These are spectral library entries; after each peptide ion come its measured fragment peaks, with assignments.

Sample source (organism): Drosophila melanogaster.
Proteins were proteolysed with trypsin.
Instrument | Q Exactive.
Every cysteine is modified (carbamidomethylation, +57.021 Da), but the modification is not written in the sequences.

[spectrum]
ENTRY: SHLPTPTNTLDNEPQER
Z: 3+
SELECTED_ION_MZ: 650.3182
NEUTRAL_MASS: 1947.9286
160.042 2710
171.113 1114
175.119 1537 [y1]
176.020 2076
178.053 9999
180.049 753
187.143 950
194.030 1197
210.025 8822
212.021 1405
212.041 1898
216.098 931 [internal TN]
225.098 6337 [b2]
226.119 881 [internal PQ]
244.092 1554 [internal NE]
265.140 1173 [y4²⁺]
265.959 852
338.181 6708 [b3]
347.947 1091
466.234 1703 [b9-H2O²⁺]
475.240 1177 [b9²⁺]
489.086 2051
518.277 884 [b5-H2O]
529.272 8720 [y4]
536.283 2365 [b5]
658.316 1516 [y5]
716.373 781 [b7-H2O]
734.382 744 [b7]
772.356 4309 [y6]
801.443 1286
848.421 1312 [b8]
870.362 1588 [y7-NH3]
872.489 945
887.384 8471 [y7]
931.459 918 [y16²⁺]
932.456 946 [b9-NH3]
943.517 1554
949.471 1196 [b9]
1000.463 2190 [y8]
1101.524 744 [y9]
Certainty: 0.99

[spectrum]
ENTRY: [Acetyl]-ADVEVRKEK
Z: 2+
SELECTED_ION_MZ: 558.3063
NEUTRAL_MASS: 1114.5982
84.081 3640 [immonium K-NH3]
86.060 684 [a1]
88.040 595 [immonium D]
97.718 1043
114.055 2043 [b1]
129.102 9999 [y1-H2O]
130.087 759 [y1-NH3]
147.112 2054 [y1]
187.108 873
199.108 918
227.102 1015
229.083 1716 [b2]
242.186 910
258.144 741 [y2-H2O]
300.156 1259 [a3]
304.160 2388
305.061 685
328.148 1037 [b3]
437.695 2585
444.214 888
444.266 3339 [y7²⁺]
485.257 623 [b8²⁺]
485.756 661 [b8²⁺ M+1]
493.271 915 [y8-NH3²⁺]
494.254 1975
501.779 2112 [y8²⁺]
513.309 621
549.301 3593 [prec-H2O²⁺]
560.355 579 [y4]
648.291 2320
659.422 1931 [y5]
770.449 777 [y6-H2O]
777.334 833
788.463 4232 [y6]
840.457 728 [b7]
874.387 6585
887.540 921 [y7]
969.496 934 [b8]
987.495 984
1002.555 1152 [y8]
Certainty: 0.99

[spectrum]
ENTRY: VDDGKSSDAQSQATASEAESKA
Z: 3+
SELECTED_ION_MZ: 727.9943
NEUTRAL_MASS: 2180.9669
169.097 875
176.020 1032
178.053 3130
187.107 875 [a2]
210.025 9999
212.041 871
215.102 2197 [b2]
216.098 1655 [internal QS]
216.134 1728 [internal KS]
218.048 690
218.150 1099 [y2]
305.181 2029 [y3]
330.130 899 [b3]
446.705 885
502.218 727 [b10²⁺]
505.261 1332 [y5]
518.094 641
537.235 1084
545.745 639 [b11²⁺]
546.245 1011
589.246 748
600.758 861 [b12-H2O²⁺]
634.302 851 [y6]
645.281 784 [b13²⁺]
678.295 666
721.333 2634 [y7]
789.342 954
792.371 2057 [y8]
804.344 1282 [b8]
845.448 611
875.387 1618 [b9]
876.377 1498 [y9-NH3]
893.419 3552 [y9]
904.366 734
964.460 3291 [y10]
1003.436 1119 [b10]
1074.467 646
1090.468 632 [b11]
1179.541 1400 [y12]
1598.491 677
Certainty: 0.99